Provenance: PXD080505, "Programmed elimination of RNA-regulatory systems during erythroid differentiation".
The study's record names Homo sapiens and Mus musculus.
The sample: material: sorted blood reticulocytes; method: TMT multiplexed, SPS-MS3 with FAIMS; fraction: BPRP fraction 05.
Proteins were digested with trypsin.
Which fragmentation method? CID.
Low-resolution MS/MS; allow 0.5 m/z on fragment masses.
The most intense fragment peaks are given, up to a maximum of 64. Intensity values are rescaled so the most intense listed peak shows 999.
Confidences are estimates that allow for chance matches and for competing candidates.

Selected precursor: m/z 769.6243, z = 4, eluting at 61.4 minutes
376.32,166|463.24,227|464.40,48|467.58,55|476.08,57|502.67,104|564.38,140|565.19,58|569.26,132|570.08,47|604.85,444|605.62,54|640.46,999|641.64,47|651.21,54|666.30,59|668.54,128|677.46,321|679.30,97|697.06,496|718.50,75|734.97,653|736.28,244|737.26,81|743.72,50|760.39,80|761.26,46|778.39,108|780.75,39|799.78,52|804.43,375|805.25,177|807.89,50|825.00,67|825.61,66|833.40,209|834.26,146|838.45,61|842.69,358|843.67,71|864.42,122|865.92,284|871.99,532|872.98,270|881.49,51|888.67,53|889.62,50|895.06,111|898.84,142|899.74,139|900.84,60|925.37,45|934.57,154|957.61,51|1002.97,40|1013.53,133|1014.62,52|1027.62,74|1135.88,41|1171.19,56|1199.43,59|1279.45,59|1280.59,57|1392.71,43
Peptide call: (tmt)-GTEFAESADAALQSDPALQDAGDTSK(tmt) and a sodium ion in place of a proton (+21.982 Da), position not fixed by the fragments (0.90)
Protein: Glycophorin-C (Gypc, Q78HU7) | Location: 65-90 | Protein's organism: Mus musculus | Measured neutral mass: 3074.468 Da
Interpreted peaks:
| m/z | ion |
|---|---|
| 640.46 | b11^2 |
| 734.97 | y12^2 |
| 697.06 | b12^2 |
| 604.85 | b10^2 |
| 804.43 | b14^2 |
| 842.69 | y14^2 |
| 736.28 | y5 |
| 463.24 | y2 |
| 833.40 | y14-18^2 |
| 376.32 | y1 |
| 934.57 | y16^2 |
| 898.84 | y15^2 |
| 564.38 | y3 |
| 1013.53 | b18^2 |
| 569.26 | b9^2 |
| 864.42 | b6 |
| 778.39 | y13^2 |
| 679.30 | y4 |
| 737.26 | y5+i |
| 1027.62 | y18^2 |
| 1279.45 | b11 |
| 666.30 | y11^2 |
| 565.19 | y3+i |
| 1280.59 | b11+i |
| 464.40 | y2+i |
| 1392.71 | b12 |